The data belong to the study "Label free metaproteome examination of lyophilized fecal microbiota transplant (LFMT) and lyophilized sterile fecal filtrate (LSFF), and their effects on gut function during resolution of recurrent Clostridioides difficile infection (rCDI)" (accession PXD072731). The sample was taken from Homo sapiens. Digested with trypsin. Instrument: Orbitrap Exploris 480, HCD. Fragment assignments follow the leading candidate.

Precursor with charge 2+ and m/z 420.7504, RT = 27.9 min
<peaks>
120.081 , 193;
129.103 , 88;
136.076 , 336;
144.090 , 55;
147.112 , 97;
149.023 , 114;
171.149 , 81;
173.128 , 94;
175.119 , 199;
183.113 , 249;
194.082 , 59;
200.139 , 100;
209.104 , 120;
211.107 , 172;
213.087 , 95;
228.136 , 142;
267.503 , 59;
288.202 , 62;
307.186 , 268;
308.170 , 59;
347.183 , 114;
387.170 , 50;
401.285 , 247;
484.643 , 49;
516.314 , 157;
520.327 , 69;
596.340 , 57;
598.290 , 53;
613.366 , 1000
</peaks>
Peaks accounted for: 175.119: y1 | 288.202: y2 | 401.285: y3 | 516.314: y4 | 613.366: y5 | 307.186: y5^2 | 228.136: b2 | 596.340: y5-NH3 | 211.107: b2-NH3 | 200.139: a2 | 213.087: internal PD
Plausible peptides: {"LNPDLIR": "almost certain"}
Molecular formula: C37H65N11O11
From protein: Aminopeptidase N (ANPEP, P15144)
Residues: 849-855
Observed mass: 839.486 Da
Termini: one end was not made by the enzyme
Order not fixed by the main ion series: L1-N2